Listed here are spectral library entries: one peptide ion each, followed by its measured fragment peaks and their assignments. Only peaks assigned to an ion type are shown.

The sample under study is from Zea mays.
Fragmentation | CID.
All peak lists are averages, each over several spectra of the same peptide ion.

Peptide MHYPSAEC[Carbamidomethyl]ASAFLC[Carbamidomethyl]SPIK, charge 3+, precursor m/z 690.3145
603.233 20 b11++
604.305 44 y5
669.267 27 b6-H2O
687.283 17 b6
717.391 100 y6
718.382 25 y6 iso1
816.325 74 b7
864.454 84 y7
935.495 60 y8
1022.512 60 y9
1047.384 23 b9
1093.567 24 y10
1116.402 13 b10-H2O
1205.457 24 b11
Assignment confidence: 0.99

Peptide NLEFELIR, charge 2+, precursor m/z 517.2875
200.136 4 a2
211.107 2 b2-NH3
228.128 3 b2
288.198 4 y2
340.147 2 b3-NH3
357.170 5 b3
384.253 2 y3-NH3
388.147 2 internal-EFE-H2O
401.280 12 y3
406.154 5 internal-EFE
512.310 3 y4-H2O
530.322 22 y4
659.374 2 y5-H2O
660.359 3 y5-NH3
677.387 69 y5
788.417 21 y6-H2O
806.429 100 y6
919.513 8 y7
Assignment confidence: 0.99